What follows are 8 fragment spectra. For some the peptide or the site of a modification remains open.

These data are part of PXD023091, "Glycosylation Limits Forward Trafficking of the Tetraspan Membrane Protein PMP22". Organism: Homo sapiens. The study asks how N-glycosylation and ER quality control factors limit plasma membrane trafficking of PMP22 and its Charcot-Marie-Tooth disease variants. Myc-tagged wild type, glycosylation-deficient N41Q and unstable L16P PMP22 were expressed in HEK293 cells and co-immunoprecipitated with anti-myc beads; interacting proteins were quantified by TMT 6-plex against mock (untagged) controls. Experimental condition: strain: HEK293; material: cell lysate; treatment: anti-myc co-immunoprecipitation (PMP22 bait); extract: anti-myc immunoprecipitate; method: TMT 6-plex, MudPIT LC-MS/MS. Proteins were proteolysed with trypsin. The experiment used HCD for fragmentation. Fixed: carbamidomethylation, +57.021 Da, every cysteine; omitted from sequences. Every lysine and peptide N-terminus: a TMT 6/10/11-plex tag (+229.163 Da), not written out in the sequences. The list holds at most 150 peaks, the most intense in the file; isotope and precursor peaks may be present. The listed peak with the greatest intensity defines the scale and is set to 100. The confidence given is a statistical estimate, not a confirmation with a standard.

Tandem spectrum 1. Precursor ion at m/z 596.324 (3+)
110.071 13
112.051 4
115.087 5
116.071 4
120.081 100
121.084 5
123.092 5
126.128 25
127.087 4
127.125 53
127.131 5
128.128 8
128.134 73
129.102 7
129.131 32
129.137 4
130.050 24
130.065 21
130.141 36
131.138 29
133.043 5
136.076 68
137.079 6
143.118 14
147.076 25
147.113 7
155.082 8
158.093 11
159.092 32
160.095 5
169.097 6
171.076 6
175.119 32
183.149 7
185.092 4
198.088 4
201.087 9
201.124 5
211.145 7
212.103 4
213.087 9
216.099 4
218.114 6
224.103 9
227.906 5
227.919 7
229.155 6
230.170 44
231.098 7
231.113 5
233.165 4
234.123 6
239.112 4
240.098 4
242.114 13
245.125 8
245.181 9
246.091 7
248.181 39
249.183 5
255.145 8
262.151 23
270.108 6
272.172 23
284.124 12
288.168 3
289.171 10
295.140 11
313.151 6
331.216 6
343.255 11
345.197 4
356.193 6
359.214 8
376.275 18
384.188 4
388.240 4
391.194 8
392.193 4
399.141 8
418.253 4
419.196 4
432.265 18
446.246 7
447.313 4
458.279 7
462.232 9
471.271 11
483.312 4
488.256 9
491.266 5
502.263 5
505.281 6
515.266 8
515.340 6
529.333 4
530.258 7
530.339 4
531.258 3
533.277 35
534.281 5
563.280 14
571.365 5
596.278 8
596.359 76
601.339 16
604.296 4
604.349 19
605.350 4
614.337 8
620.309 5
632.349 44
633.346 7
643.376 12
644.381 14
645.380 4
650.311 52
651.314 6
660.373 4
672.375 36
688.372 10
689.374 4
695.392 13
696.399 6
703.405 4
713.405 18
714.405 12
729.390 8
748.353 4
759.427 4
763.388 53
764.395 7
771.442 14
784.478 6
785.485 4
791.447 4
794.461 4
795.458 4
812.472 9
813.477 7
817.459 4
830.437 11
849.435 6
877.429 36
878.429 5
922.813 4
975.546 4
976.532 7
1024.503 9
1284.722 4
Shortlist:
#1 EEIAVWTNLTEPR: fairly high, 95%
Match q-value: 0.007
Species: Homo sapiens
Precursor neutral mass: 1785.950 Da
Peak identities:
| m/z | ion |
|---|---|
| 126.128 | reporter ion |
| 127.125 | reporter ion |
| 127.131 | reporter ion |
| 128.128 | reporter ion |
| 128.134 | reporter ion |
| 129.131 | reporter ion |
| 129.137 | reporter ion |
| 130.141 | reporter ion |
| 131.138 | reporter ion |
| 158.093 | y1-NH3 |
| 159.092 | immonium W |
| 160.095 | immonium W isotope |
| 175.119 | y1 |
| 230.170 | cleaved tag |
| 255.145 | y2-NH3 |
| 272.172 | y2 |
| 331.216 | a1 |
| 356.193 | y6-H2O^2+ |
| 359.214 | b1 |
| 384.188 | y3-NH3 |
| 488.256 | b2 |
| 502.263 | y4 |
| 601.339 | b3 |
| 644.381 | a4 |
| 645.380 | a4 isotope |
| 672.375 | b4 |
| 729.390 | y6 |
| 771.442 | b5 |
| 830.437 | y7 |

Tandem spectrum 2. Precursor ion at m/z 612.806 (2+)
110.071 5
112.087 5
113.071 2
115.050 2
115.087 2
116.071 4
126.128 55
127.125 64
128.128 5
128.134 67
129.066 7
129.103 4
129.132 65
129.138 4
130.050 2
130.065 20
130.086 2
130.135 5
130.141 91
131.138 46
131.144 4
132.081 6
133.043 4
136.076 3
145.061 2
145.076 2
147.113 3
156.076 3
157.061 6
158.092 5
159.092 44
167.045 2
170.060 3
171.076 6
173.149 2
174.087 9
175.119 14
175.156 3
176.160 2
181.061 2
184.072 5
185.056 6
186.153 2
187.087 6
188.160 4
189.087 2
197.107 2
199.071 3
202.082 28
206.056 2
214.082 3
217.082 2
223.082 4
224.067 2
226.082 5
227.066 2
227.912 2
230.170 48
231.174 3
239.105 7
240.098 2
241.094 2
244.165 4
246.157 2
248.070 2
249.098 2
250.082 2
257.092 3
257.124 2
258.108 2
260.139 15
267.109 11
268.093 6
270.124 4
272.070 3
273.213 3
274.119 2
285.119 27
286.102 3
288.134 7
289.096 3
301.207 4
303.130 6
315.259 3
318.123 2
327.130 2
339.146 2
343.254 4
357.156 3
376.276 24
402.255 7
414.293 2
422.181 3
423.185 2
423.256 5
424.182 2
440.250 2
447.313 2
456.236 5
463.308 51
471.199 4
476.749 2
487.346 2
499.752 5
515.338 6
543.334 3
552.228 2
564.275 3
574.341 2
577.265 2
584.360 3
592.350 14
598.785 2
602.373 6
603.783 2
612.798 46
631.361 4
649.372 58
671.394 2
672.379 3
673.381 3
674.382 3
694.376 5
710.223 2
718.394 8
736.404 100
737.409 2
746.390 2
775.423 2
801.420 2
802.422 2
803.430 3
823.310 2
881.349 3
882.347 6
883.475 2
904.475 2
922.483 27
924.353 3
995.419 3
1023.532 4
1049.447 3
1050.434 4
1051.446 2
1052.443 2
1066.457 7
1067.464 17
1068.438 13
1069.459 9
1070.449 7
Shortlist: no peptide assigned
Precursor neutral mass: 1223.597 Da

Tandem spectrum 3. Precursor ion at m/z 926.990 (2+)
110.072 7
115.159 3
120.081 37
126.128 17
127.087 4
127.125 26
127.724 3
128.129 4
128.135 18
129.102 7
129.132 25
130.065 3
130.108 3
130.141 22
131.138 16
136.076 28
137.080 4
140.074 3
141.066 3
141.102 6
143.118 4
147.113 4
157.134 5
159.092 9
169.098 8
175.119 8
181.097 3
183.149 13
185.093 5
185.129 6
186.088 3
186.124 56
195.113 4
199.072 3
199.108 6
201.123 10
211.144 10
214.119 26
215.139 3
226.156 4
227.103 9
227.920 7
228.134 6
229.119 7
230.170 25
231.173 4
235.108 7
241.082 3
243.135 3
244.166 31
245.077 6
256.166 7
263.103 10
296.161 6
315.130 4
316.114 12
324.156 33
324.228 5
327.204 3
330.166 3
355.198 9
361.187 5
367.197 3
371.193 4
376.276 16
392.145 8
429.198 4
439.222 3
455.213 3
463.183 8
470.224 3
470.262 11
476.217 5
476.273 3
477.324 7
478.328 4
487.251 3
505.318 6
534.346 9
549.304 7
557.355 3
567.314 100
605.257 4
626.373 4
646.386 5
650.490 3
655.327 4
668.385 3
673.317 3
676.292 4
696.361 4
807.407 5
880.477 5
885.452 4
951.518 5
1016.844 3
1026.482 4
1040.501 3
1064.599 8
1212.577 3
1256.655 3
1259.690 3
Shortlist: not identified
Precursor neutral mass: 1851.965 Da

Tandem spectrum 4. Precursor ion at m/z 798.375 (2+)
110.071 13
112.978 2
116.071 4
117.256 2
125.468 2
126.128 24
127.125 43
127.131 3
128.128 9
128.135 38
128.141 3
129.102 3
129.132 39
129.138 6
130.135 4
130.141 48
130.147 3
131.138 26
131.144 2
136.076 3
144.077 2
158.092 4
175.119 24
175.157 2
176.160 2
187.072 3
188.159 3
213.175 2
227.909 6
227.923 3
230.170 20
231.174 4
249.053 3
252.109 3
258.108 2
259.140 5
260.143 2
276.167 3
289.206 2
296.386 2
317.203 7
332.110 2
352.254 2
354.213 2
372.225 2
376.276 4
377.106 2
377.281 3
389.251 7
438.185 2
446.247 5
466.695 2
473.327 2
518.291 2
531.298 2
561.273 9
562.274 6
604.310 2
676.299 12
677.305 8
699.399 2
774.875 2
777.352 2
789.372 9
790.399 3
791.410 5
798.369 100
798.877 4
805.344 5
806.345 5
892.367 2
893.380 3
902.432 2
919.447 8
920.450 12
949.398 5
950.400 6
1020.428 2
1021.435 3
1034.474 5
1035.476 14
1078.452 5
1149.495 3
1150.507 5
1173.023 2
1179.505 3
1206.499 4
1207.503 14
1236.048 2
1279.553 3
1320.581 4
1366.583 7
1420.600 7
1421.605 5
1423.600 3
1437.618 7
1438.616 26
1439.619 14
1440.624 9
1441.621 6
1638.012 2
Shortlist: unidentified
Precursor neutral mass: 1594.735 Da

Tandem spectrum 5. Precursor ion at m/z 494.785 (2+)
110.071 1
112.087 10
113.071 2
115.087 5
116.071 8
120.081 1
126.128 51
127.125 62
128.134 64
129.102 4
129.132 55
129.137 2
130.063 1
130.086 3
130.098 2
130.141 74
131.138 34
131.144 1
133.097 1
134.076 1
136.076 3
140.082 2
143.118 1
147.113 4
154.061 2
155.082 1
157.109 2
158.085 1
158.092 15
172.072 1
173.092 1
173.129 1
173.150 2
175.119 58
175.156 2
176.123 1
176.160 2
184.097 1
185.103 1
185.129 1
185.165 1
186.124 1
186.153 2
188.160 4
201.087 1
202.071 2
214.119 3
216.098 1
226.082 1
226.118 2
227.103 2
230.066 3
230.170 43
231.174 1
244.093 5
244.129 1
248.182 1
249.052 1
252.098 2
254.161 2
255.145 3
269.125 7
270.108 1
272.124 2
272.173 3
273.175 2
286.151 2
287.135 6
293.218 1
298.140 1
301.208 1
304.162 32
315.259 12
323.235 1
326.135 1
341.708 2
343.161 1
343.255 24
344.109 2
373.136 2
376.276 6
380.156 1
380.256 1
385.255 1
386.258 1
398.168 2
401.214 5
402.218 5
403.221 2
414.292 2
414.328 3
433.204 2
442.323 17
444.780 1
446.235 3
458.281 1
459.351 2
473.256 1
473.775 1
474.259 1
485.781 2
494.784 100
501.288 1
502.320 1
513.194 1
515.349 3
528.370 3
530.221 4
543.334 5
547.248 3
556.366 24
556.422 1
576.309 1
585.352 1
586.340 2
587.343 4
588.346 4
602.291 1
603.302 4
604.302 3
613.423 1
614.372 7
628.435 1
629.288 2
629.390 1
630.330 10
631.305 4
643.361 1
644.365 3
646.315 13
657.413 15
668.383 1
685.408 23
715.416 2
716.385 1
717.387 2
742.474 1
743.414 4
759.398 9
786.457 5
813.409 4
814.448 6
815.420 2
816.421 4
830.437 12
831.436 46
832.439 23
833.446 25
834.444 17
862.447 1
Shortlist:
#1 LAEAAER: low, 55%
Precursor neutral mass: 987.555 Da
Peak identities:
| m/z | ion |
|---|---|
| 112.087 | immonium R-NH3 |
| 126.128 | reporter ion |
| 127.125 | reporter ion |
| 128.134 | reporter ion |
| 129.132 | reporter ion |
| 129.137 | reporter ion |
| 130.141 | reporter ion |
| 131.138 | reporter ion |
| 131.144 | reporter ion |
| 157.109 | y1-H2O |
| 158.092 | y1-NH3 |
| 175.119 | y1 |
| 176.123 | y1 isotope |
| 230.170 | cleaved tag |
| 231.174 | cleaved tag isotope |
| 272.124 | int AEA |
| 286.151 | y2-H2O |
| 287.135 | y2-NH3 |
| 304.162 | y2 |
| 315.259 | a1 |
| 343.161 | int AEAA |
| 343.255 | b1 |
| 414.292 | b2 |
| 446.235 | y4 |
| 485.781 | prec-H2O^2+ |
| 494.784 | prec^2+ |
| 543.334 | b3 |
| 614.372 | b4 |
| 629.288 | y6-NH3 |
| 646.315 | y6 |
| 657.413 | a5 |
| 685.408 | b5 |
| 786.457 | a6 |
| 814.448 | b6 |

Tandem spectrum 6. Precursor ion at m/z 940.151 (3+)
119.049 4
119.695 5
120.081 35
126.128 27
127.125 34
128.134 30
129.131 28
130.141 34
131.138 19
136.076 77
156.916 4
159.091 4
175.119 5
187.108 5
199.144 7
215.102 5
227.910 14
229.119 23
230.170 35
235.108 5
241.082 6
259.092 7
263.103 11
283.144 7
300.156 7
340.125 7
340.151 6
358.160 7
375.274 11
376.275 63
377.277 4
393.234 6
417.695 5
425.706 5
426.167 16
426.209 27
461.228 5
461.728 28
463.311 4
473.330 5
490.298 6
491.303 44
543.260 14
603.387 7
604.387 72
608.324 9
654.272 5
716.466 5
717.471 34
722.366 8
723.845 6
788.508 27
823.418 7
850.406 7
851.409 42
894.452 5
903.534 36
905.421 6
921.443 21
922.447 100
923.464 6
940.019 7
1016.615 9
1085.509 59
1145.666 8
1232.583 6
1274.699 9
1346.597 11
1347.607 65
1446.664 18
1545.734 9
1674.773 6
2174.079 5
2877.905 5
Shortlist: unknown
Precursor neutral mass: 2817.431 Da

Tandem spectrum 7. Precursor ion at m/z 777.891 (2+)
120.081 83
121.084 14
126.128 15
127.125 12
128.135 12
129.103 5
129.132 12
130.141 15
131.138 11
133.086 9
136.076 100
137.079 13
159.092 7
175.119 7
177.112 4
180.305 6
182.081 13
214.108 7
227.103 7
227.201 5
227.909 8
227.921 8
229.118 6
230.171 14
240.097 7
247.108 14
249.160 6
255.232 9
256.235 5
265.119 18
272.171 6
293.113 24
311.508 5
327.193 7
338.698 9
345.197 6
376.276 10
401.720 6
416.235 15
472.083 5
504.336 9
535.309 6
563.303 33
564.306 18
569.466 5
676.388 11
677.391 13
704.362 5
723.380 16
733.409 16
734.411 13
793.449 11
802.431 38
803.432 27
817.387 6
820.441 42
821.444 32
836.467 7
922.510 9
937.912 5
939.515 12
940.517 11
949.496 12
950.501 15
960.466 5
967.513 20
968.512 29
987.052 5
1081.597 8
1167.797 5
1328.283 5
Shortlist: not identified
Precursor neutral mass: 1553.767 Da

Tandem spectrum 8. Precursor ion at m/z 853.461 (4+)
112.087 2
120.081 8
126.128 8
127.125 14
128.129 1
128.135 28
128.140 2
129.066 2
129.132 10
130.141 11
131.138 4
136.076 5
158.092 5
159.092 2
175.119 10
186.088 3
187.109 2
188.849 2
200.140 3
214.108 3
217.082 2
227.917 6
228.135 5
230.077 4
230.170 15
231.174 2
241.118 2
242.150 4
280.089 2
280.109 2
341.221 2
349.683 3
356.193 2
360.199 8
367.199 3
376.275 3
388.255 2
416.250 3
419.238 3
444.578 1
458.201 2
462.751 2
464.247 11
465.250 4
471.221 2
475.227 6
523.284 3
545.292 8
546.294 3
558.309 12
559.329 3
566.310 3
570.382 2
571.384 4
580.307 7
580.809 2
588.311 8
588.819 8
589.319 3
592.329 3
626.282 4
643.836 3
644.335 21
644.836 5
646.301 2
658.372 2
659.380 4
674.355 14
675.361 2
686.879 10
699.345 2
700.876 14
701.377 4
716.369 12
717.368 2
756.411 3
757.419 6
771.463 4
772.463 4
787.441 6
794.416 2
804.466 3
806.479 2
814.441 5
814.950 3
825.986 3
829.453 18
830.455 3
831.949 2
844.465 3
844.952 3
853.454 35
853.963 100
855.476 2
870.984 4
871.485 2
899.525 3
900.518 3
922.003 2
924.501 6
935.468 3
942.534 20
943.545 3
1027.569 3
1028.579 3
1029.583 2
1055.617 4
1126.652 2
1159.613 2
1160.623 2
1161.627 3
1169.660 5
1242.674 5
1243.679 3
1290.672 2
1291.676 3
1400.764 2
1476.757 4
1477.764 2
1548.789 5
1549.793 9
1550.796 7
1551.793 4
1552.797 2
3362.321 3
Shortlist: unidentified
Precursor neutral mass: 3409.815 Da